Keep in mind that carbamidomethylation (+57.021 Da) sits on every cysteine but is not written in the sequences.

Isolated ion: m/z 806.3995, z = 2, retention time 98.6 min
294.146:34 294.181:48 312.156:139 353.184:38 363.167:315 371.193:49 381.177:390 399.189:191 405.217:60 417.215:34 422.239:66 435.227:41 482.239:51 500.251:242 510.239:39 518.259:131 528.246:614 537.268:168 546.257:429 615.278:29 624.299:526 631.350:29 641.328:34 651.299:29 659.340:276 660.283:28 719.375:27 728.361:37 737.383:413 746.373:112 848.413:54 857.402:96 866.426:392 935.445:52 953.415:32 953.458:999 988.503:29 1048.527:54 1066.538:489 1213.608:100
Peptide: [Gln->pyro-Glu]-QISSFLSEISDQFK
P(correct): 0.99
Modified residues: cyclisation to pyroglutamate on the N-terminus
Chemical formula: C73H110N16O25
Monoisotopic mass: 1610.7828 Da
Mass error: +1.0 ppm
Cleavages seen: 10 of 13
Observed mass: 1610.784 Da
Fragment matches: 953.458 y8 | 528.246 b5-H2O | 624.299 y5 | 1066.538 y9 | 546.257 b5 | 737.383 y6 | 866.426 y7 | 381.177 b4-H2O | 659.340 b6 | 399.189 b4 | 537.268 y4 | 312.156 b3 | 518.259 a5 | 746.373 b7 | 1213.608 y10 | 857.402 b8-H2O | 422.239 y3 | 405.217 y3-NH3 | 848.413 y7-H2O | 1048.527 y9-H2O | 935.445 y8-H2O | 371.193 a4 | 294.181 y2 | 435.227 internal ISSF | 728.361 b7-H2O | 294.146 b3-H2O | 641.328 b6-H2O | 988.503 b9 | 719.375 y6-H2O

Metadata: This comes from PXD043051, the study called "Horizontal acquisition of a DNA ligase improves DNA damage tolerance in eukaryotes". Species of origin: Adineta vaga. Recorded for this sample: material: whole animal soluble protein extract. The sample was digested using trypsin. Tandem mass spectra were obtained on timsTOF Pro.